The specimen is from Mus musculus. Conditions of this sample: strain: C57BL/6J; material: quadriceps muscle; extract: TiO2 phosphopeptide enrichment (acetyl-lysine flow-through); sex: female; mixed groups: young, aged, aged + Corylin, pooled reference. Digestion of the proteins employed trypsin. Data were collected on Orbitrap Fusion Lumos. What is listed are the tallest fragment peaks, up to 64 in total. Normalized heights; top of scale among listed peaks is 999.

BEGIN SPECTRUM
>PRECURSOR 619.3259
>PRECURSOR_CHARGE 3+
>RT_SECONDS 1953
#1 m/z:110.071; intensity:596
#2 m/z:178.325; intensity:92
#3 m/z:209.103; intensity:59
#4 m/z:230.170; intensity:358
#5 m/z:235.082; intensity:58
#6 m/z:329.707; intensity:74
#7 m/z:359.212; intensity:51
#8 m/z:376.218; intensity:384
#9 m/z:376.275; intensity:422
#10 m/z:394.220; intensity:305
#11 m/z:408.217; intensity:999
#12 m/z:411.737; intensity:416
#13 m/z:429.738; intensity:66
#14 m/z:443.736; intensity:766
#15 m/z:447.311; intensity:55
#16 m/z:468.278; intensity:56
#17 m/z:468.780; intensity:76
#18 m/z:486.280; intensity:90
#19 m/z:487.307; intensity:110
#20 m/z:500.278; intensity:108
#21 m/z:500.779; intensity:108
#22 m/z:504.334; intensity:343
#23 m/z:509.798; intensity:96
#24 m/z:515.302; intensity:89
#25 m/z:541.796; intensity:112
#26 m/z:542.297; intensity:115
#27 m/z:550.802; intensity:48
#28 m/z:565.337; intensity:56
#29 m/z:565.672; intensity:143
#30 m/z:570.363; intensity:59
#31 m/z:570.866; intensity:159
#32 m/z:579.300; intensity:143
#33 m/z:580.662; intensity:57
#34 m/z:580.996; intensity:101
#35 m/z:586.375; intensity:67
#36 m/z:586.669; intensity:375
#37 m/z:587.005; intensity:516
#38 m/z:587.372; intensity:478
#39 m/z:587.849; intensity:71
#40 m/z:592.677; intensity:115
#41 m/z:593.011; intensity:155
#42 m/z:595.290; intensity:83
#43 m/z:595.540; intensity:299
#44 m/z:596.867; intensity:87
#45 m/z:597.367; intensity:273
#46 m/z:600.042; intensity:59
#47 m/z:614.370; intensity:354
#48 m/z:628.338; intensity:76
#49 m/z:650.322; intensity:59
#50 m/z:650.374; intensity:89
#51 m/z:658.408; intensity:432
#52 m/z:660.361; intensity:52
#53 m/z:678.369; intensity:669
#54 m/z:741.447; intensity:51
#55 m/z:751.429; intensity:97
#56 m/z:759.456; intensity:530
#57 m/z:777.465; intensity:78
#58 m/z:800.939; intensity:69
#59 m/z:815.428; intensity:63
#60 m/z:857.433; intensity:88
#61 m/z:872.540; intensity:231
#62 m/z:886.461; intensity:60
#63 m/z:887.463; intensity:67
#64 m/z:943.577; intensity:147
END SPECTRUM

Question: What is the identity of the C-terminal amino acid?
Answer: K, lysine.

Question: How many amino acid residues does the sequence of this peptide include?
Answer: It contains 12 residues.

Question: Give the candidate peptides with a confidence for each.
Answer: [TMT6plex]-M[Oxidation]TTVHAITAT[Phospho]QK[TMT6plex]
ID confidence: very high, 99%

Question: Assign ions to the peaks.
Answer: 376.275 -> y1 | 504.334 -> y2 | 857.433 -> y5 | 579.300 -> b3 | 678.369 -> b4 | 815.428 -> b5 | 408.217 -> b5++ | 886.461 -> b6 | 443.736 -> b6++ | 500.278 -> b7++ | 550.802 -> b8++ | 487.307 -> y2-NH3 | 587.372 -> y3-H3PO4 | 658.408 -> y4-H3PO4 | 329.707 -> y4-H3PO4++ | 759.456 -> y5-H3PO4 | 872.540 -> y6-H3PO4 | 943.577 -> y7-H3PO4 | 515.302 -> b3-CH4SO | 614.370 -> b4-CH4SO | 660.361 -> b4-H2O | 751.429 -> b5-CH4SO | 541.796 -> b8-H2O++ | 650.374 -> a4 | 586.669 -> precursor-H3PO4+++ | 209.103 -> internal HA | 110.071 -> imm H | 230.170 -> whole tag | 500.779 -> b7++ 13C | 542.297 -> b8-H2O++ 13C | 587.005 -> precursor-H3PO4+++ 13C | 887.463 -> b6 13C

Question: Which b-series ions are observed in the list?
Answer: b3, b4, b5, b6, b7 and b8.

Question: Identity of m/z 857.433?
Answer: Ion y5 is the peak at m/z 857.433: the last 5 residues (TATQK), charge 1+.